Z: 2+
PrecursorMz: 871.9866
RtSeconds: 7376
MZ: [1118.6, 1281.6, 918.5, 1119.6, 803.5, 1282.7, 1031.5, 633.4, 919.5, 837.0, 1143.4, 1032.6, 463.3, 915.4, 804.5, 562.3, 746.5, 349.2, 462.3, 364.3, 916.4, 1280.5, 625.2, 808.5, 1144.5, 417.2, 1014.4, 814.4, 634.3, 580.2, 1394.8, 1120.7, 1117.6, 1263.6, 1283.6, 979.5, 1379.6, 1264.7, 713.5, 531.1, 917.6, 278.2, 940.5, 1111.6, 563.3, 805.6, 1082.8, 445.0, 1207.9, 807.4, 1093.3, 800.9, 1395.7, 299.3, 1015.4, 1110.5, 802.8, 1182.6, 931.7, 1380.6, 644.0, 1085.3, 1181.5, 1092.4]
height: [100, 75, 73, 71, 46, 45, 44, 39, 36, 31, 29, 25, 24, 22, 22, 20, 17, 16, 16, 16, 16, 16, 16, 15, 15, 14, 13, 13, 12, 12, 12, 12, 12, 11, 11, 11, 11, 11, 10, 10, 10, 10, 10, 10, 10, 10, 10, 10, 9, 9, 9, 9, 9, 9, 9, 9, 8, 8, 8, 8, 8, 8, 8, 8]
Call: YNALYSLDGLAVVNVK(+4) 99%
PTMs: a SILAC label on K16
Calculated mass: 1741.9552 Da
Precursor error: +2.0 ppm
Explained intensity: 68%
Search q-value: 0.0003
Source protein: Exocyst complex component 8 (EXOC8, Q8IYI6)
Residues: 227-242
Protein's organism: Homo sapiens
Order not fixed by the main ion series: Y1-N2, N14-K16
Peak assignments: b2 (278.2), b3 (349.2), y3 (364.3), b4 (462.3), y4 (463.3), y5 (562.3), b5 (625.2), y6 (633.4), y6 isotope (634.3), y7 (746.5), y8 (803.5), y8 isotope (804.5), b7-H2O (807.4), y9 (918.5), y9 isotope (919.5), b8 (940.5), y10 (1031.5), y10 isotope (1032.6), b10-H2O (1092.4), b10 (1110.5), y11 (1118.6), y11 isotope (1119.6), b11 (1181.5), y12-H2O or b12-NH3 (1263.6), b12 (1280.5), y12 (1281.6), y12 isotope (1282.7), b13 (1379.6), b13 isotope (1380.6), y13 (1394.8), y13 isotope (1395.7)

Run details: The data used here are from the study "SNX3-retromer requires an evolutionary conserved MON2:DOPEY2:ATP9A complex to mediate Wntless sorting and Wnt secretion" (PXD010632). Biological source: Homo sapiens. The sample: strain: RPE-1; material: cell lysate; extract: GFP nanotrap immunoprecipitation; silac channels: GFP (light), GFP-SNX3 (medium), GFP-SNX12 (heavy). Proteins were proteolysed with trypsin. Instrument: LTQ Orbitrap Velos (fragmentation by CID). Fragment tolerance: 0.5 m/z.